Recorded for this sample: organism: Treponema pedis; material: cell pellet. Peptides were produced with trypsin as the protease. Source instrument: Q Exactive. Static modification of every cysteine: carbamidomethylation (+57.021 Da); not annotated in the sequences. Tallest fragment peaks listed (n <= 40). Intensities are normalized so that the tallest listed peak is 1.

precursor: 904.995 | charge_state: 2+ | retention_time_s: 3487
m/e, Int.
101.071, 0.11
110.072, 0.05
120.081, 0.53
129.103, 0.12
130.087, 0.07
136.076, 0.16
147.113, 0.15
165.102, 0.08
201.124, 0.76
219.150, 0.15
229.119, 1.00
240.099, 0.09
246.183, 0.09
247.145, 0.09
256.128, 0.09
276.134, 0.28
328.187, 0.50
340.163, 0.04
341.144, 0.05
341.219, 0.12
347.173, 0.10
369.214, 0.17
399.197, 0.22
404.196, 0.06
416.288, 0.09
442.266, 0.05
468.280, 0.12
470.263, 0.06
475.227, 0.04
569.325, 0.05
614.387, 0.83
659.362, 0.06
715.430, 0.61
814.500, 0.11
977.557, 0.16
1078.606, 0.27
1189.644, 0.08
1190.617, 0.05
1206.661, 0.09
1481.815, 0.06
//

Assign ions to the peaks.
m/z 101.07: imm Q
m/z 120.08: imm F
m/z 129.10: y1-18
m/z 130.09: y1-17
m/z 136.08: imm Y
m/z 147.11: y1
m/z 201.12: a2
m/z 219.15: internal-VF-28
m/z 229.12: b2
m/z 246.18: y2
m/z 247.15: internal-VF
m/z 256.13: internal-PTG
m/z 276.13: internal-FQ
m/z 328.19: b3
m/z 369.21: internal-PTGI
m/z 404.20: internal-FQQ
m/z 416.29: y4
m/z 468.28: internal-PTGIV
m/z 614.39: y6
m/z 659.36: y12-17(2+)
m/z 715.43: y7
m/z 814.50: y8
m/z 977.56: y9
m/z 1078.61: y10
m/z 1189.64: y11-17
m/z 1206.66: y11
m/z 1481.82: y13

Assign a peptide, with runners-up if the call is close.
DIVFQQTYVTPTGIVK
Estimated confidence: confident

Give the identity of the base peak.
You are looking at b2 at m/z 229.119, which corresponds to the first 2 residues (DI), charge 1+.

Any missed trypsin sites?
Count: 0.